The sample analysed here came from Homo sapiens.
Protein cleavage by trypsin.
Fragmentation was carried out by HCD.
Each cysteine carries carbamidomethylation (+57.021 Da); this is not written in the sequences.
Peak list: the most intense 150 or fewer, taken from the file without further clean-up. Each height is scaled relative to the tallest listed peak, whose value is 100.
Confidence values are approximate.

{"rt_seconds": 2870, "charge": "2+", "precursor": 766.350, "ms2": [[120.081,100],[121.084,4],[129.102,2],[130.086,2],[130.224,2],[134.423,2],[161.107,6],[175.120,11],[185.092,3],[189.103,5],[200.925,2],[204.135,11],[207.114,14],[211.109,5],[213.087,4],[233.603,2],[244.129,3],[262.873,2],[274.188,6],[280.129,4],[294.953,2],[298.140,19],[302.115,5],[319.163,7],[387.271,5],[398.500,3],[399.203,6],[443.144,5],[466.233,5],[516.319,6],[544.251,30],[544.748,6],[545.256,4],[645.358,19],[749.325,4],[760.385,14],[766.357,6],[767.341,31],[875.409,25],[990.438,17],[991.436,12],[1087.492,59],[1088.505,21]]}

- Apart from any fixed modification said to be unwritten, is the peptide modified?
  Yep: cyclisation to pyroglutamate on the N-terminus.

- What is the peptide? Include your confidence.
  [-17.0265]-QVSFPDDDEEIVR (99%)

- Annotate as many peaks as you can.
  immonium F at 120.081, immonium F+i at 121.084, y(1) at 175.120, internal-PD-CO at 185.092, b(2) at 211.109, internal-PD at 213.087, y(2) at 274.188, b(3)-H2O at 280.129, b(3) at 298.140, y(3) at 387.271, internal-PDDD at 443.144, y(4) at 516.319, y(9)²⁺ at 544.251, y(9)²⁺+i at 544.748, y(5) at 645.358, y(6) at 760.385, y(7) at 875.409, y(8) at 990.438, y(8)+i at 991.436, y(9) at 1087.492, y(9)+i at 1088.505

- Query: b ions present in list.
  b2 and b3.